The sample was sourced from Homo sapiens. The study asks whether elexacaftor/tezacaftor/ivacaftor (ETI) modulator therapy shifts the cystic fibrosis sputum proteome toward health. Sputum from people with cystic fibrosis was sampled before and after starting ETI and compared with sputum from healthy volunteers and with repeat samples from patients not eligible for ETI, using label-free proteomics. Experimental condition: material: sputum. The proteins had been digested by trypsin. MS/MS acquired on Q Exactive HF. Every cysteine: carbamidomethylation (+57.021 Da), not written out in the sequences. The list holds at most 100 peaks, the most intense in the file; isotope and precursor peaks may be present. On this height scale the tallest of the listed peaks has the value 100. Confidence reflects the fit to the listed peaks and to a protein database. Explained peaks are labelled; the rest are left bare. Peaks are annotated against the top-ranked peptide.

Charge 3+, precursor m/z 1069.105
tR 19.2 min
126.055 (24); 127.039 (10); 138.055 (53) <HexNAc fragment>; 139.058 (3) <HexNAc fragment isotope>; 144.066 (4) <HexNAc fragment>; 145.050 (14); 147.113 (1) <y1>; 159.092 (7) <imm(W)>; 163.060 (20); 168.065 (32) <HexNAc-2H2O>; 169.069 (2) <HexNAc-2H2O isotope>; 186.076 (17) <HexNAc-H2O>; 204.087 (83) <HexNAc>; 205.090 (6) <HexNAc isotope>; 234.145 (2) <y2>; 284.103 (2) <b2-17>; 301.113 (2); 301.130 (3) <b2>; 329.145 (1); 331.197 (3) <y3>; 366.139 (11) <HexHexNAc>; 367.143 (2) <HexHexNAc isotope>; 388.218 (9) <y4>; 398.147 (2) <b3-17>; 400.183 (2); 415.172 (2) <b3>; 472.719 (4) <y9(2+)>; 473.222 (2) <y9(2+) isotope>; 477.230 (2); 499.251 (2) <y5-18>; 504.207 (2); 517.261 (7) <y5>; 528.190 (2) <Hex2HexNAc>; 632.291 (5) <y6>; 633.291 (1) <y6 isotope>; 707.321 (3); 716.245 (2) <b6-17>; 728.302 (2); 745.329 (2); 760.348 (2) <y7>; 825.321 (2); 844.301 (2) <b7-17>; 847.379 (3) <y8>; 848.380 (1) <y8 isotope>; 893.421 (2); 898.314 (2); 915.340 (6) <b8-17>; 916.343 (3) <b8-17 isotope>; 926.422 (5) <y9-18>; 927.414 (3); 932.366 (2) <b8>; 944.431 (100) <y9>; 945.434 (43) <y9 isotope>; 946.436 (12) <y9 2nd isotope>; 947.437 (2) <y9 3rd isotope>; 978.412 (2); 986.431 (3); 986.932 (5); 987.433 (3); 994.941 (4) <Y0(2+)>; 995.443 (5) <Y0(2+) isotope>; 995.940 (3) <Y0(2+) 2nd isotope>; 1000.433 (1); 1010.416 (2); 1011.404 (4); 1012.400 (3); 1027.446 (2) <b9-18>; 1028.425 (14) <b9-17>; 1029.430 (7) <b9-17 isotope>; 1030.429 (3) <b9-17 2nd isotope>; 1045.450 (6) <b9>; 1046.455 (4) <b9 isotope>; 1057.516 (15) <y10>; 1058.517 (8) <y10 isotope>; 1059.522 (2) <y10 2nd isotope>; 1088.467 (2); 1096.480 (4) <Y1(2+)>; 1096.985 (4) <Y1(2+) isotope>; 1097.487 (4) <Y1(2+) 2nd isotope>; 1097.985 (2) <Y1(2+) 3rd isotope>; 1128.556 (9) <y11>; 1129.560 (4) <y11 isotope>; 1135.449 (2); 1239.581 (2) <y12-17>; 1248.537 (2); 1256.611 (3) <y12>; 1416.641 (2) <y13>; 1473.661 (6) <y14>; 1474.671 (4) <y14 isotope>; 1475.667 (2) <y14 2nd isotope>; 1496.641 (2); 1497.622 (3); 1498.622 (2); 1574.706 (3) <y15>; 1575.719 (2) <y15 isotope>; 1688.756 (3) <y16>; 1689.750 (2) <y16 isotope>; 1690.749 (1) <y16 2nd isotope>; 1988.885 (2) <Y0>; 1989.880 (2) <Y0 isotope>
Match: WN[Glycan:HexNAc2Hex5]NTGCQALPSQDEGPSK [90%]
Formula: C128H201N27O66S | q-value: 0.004 | Taxon: Homo sapiens | Residues the ladder does not order: W1-N2